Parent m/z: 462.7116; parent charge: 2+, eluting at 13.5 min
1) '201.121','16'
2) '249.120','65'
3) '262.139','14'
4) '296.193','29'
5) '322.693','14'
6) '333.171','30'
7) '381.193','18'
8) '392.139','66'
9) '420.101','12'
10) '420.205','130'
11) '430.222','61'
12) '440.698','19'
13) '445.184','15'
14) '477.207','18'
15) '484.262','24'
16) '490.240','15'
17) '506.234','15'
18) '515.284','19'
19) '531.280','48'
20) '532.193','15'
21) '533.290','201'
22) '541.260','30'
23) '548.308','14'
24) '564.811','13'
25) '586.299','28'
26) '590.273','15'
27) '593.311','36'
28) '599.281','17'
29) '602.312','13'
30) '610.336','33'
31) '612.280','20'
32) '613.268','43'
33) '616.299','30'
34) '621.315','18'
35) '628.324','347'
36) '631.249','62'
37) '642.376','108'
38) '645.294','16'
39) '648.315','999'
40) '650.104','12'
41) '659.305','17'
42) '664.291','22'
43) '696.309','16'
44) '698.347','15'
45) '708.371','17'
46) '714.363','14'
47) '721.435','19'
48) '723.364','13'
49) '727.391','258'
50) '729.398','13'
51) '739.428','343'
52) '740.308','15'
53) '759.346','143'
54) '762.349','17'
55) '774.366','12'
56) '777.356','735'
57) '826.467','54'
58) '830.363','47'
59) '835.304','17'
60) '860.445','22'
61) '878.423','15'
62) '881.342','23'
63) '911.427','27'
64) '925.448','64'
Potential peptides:
#1 FEDLSADK	99%
Molecular formula: C40H61N9O16
Monoisotopic mass: 923.4236 Da
Share of listed intensity explained: 52%
Bond coverage: 6 of 7
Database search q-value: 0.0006
Measured neutral mass: 923.409 Da
Order not shown by the fragments: D7-K8
Explained peaks: 262.139 (y2), 333.171 (y3), 420.205 (y4), 533.290 (y5), 648.315 (y6), 777.356 (y7), 392.139 (b3), 515.284 (y5-H2O), 759.346 (y7-H2O), 645.294 (b6-H2O), 249.120 (a2), 201.121 (internal-LS)

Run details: Sampled organism(s): Periconia digitata. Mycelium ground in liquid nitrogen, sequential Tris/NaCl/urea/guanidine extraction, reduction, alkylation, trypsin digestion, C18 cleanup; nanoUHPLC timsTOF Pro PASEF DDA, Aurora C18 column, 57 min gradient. Experimental condition: strain: Y3 (CNCM I-4278); material: mycelium. The digesting enzyme was trypsin. MS used: timsTOF Pro.